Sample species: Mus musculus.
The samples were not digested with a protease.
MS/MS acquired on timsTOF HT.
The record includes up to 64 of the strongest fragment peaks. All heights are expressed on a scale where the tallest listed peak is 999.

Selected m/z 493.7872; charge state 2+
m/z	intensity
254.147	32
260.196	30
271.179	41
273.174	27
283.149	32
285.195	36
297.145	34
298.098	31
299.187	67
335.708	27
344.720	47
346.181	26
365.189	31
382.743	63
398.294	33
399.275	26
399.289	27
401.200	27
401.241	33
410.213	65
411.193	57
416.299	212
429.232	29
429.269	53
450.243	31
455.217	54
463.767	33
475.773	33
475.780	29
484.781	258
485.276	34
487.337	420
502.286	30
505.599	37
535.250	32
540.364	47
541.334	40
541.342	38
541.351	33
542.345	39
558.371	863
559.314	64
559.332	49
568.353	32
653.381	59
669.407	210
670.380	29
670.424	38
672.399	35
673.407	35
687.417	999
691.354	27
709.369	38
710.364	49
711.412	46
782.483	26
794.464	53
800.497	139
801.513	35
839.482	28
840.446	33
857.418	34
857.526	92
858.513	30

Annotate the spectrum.
  260.196 y2
  271.179 y5-NH3 2+
  399.275 y3-NH3
  411.193 b4-H2O
  416.299 y3
  429.269 y8 2+
  484.781 precursor-H2O 2+
  485.276 precursor-NH3 2+
  487.337 y4
  541.342 y5-NH3
  558.371 y5
  669.407 y6-H2O
  670.380 y6-NH3
  687.417 y6
  709.369 b7-H2O
  782.483 y7-H2O
  800.497 y7
  840.446 b8
  857.526 y8

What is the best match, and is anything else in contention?
EGLEAARLK
Confidence in the match: 99%
Also possible: none found